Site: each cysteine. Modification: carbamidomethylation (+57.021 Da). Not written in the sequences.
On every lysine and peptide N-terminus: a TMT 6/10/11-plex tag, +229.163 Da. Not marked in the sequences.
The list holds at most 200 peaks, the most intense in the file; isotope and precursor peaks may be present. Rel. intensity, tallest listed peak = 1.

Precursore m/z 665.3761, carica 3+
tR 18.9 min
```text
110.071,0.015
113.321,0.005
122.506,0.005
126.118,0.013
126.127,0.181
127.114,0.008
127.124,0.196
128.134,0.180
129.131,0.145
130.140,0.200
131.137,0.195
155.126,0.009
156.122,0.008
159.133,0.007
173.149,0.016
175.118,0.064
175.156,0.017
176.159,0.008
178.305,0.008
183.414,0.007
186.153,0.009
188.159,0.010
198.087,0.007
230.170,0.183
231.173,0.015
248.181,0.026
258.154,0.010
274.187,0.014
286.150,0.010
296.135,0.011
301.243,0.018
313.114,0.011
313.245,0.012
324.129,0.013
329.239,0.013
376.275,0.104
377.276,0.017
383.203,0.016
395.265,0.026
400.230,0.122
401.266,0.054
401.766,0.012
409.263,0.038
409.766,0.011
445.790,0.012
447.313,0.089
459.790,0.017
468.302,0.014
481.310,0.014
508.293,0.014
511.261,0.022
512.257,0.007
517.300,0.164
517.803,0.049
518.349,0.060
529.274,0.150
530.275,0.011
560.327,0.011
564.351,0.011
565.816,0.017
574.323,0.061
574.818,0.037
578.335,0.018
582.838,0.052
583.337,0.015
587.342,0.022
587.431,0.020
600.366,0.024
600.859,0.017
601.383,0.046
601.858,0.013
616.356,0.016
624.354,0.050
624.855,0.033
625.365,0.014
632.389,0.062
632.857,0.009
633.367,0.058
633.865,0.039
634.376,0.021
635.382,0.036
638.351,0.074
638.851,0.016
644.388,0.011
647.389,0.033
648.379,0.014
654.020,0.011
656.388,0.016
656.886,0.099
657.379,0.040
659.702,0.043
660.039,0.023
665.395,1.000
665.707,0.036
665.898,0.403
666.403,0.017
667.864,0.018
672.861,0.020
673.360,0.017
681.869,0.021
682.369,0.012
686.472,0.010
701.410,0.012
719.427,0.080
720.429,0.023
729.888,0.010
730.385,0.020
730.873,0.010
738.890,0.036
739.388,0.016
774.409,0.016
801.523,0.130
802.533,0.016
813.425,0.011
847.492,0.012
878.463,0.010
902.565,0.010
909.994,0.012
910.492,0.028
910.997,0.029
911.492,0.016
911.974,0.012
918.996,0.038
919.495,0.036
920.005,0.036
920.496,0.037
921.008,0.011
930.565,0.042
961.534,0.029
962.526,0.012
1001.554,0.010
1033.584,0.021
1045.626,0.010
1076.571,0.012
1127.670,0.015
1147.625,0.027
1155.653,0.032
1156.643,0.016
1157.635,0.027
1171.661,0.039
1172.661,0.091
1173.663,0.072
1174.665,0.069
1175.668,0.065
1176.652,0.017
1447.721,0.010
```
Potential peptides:
- KTETDNQSNAAK (99%)
Modifications: only the fixed ones | Formula: C75[13C]12H147N20[15N]3O29 | Precursor mass error: +0.8 ppm | Matched intensity: 39% | Bond coverage: 10 of 11 | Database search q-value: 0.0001 | Precursor neutral mass: 1993.106 Da
Explained peaks: 130.140 reporter | 127.124 reporter | 131.137 reporter | 230.170 intact tag | 126.127 reporter | 128.134 reporter | 517.300 b5^2 | 129.131 reporter | 376.275 y1 | 447.313 y2 | 719.427 y5 | 638.351 b7^2 | 632.389 y4 | 574.323 b6^2 | 518.349 y3 | 517.803 b5^2 M+1 | 659.702 p-NH3^3 | 409.263 b3^2 | 738.890 b9^2 | 961.534 y7 | 1147.625 b6 | 660.039 p-NH3^3 M+1 | 720.429 y5 M+1 | 1033.584 b5 | 681.869 b8^2 | 672.861 b8-H2O^2 | 587.431 b1 | 730.385 b9-NH3^2 | 377.276 y1 M+1 | 565.816 b6-NH3^2 | 673.360 b8-H2O^2 M+1 | 459.790 b4^2 | 739.388 b9^2 M+1 | 774.409 b10^2 | 638.851 b7^2 M+1 | 231.173 intact tag M+1 | 508.293 b5-H2O^2 | 126.118 reporter | 847.492 y6 | 1076.571 y8 | 701.410 y5-H2O | 682.369 b8^2 M+1 | 409.766 b3^2 M+1 | 729.888 b9-H2O^2

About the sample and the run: The study covers Homo sapiens and Mus musculus. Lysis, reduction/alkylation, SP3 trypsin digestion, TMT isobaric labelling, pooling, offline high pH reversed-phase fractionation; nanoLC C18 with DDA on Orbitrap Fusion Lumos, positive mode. The sample was digested using trypsin. The spectra were recorded with HCD fragmentation.